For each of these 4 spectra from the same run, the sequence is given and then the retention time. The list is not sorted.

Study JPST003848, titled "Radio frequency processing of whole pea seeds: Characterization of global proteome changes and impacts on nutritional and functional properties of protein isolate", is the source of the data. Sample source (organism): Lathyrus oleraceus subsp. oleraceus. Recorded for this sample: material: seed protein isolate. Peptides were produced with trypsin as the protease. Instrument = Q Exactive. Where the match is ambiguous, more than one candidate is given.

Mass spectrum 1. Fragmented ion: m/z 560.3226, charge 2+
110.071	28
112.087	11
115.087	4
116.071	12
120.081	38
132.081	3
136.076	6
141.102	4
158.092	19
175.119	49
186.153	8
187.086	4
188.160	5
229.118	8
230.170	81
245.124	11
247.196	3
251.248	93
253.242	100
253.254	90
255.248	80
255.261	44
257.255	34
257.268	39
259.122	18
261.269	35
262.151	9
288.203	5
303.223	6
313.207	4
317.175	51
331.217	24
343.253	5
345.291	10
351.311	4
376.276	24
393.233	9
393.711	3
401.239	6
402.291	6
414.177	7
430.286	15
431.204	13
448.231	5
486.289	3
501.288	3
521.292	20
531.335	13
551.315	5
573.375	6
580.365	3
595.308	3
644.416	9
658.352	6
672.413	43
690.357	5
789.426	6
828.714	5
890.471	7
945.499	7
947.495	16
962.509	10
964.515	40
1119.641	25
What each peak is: 230.170 = whole tag; 175.119 = y1+; 672.413 = b4+; 1119.641 = p+; 331.217 = b1+; 158.092 = y1-NH3+; 430.286 = b2+; 531.335 = a3+; 431.204 = y3-NH3+; 245.124 = y2-NH3+; 112.087 = R-NH3 immonium; 644.416 = a4+; 262.151 = y2+; 402.291 = a2+; 303.223 = a1+; 789.426 = y6+; 448.231 = y3+; 690.357 = y5+; 551.315 = p-H2O++
Ranked matches:
* (+229.16)-TVEIWSR (0.95)
RT (min): 45.8

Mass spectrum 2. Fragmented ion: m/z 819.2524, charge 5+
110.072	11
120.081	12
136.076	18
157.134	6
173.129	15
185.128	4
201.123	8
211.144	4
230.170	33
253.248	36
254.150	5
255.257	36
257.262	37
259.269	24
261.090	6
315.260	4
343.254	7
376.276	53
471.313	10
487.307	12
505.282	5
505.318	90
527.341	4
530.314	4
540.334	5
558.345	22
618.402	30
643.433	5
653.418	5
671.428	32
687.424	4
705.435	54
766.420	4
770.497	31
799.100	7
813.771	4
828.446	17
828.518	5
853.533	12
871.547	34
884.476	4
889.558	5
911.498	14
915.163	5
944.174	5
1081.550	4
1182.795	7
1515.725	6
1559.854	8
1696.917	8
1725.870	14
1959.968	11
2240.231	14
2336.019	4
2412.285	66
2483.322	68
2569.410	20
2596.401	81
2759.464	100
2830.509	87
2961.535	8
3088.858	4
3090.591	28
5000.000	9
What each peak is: 2759.464 = b21+; 505.318 = y2+; 2830.509 = b22+; 2596.401 = b20+; 2483.322 = b19+; 2412.285 = b18+; 705.435 = y4+; 376.276 = y1+; 871.547 = b6+; 230.170 = whole tag; 671.428 = b4+; 770.497 = b5+; 618.402 = y3+; 3090.591 = b24+; 558.345 = b3+; 136.076 = Y immonium; 828.446 = b19+++; 173.129 = int(SI-CO); 2240.231 = b16+; 487.307 = y2-H2O+; 120.081 = F immonium; 853.533 = b6-H2O+; 110.072 = H immonium; 471.313 = b2+; 1696.917 = b13+; 1559.854 = b12+; 2961.535 = b23+; 201.123 = int(SI); 343.254 = b1+; 157.134 = int(AL-CO); 261.090 = int(ME); 653.418 = b4-H2O+; 540.334 = b3-H2O+; 944.174 = b22+++; 889.558 = y6+; 643.433 = a4+; 687.424 = y4-H2O+; 211.144 = int(PL); 530.314 = int(DK(+229.16)G); 315.260 = a1+; 884.476 = b14++; 766.420 = b17+++; 185.128 = int(AL)
Ranked matches:
* (+229.16)-LQSIVTPLSEFDHADK(+229.16)GDALYAMELALSLEK(+229.16) (0.99)
RT (min): 99.9

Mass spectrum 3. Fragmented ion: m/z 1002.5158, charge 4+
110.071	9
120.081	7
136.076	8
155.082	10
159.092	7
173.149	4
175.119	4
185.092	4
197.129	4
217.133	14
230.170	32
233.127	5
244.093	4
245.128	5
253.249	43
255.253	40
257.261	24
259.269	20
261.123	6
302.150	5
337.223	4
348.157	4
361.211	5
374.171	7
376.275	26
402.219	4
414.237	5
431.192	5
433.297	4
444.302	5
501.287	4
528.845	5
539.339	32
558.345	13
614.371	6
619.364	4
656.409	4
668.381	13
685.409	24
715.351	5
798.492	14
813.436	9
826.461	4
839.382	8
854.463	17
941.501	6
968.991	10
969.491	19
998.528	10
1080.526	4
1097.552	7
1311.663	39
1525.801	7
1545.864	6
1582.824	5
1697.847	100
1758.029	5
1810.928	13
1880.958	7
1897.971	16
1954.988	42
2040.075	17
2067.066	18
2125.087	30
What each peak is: 1697.847 = b11+; 1954.988 = b14+; 1311.663 = b7+; 230.170 = whole tag; 539.339 = y2+; 2125.087 = b16+; 376.275 = y1+; 969.491 = y5+; 854.463 = y4+; 1897.971 = b13+; 217.133 = int(PF-CO); 1810.928 = b12+; 668.381 = y3+; 968.991 = b14-H2O++; 155.082 = int(GP); 839.382 = b5+; 136.076 = Y immonium; 159.092 = W immonium; 374.171 = int(PFE); 1525.801 = b9+; 1880.958 = b13-NH3+; 120.081 = F immonium; 1097.552 = y6+; 245.128 = int(PF); 361.211 = b1+; 302.150 = int(GPF); 1582.824 = b10+; 431.192 = int(GPFE); 244.093 = int(QD); 1080.526 = y6-NH3+
Ranked matches:
* (+229.16)-MSFEDK(+229.16)DLTGDISGLGPFELDALQDWEYK(+229.16) (0.99)
RT (min): 94.9

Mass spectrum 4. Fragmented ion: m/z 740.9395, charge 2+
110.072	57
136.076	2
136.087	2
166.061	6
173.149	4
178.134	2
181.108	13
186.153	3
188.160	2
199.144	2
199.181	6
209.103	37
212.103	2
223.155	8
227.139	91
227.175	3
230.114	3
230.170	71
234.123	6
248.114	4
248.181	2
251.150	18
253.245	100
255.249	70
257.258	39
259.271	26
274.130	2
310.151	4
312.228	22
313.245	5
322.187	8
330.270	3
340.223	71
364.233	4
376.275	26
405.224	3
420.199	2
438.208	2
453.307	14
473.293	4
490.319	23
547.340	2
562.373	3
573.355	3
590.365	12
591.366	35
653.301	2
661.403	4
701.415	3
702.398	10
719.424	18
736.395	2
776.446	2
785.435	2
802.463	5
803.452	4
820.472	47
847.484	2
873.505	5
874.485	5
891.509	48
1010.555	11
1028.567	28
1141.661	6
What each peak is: 227.139 = b2+; 230.170 = whole tag; 340.223 = b3+; 110.072 = H immonium; 891.509 = y6+; 820.472 = y5+; 209.103 = int(HA); 591.366 = y3+; 1028.567 = y7+; 376.275 = y1+; 490.319 = y2+; 312.228 = a3+; 251.150 = int(LH); 719.424 = y4+; 453.307 = b4+; 181.108 = int(HA-CO); 590.365 = b5+; 1010.555 = y7-H2O+; 702.398 = y4-NH3+; 223.155 = int(LH-CO); 322.187 = int(LHA); 1141.661 = y8+; 199.181 = int(LI-CO); 802.463 = y5-H2O+; 873.505 = y6-H2O+; 874.485 = y6-NH3+; 473.293 = y2-NH3+; 803.452 = y5-NH3+; 364.233 = int(ILH); 310.151 = int(HAT); 661.403 = b6+; 701.415 = y4-H2O+; 230.114 = int(TQ); 227.175 = int(LI); 573.355 = y3-H2O+; 562.373 = a5+; 438.208 = int(HATQ); 212.103 = int(TQ-H2O); 199.144 = a2+
Ranked matches:
* (+42.01)-ALILHATQTNK(+229.16) (0.99)
RT (min): 53.1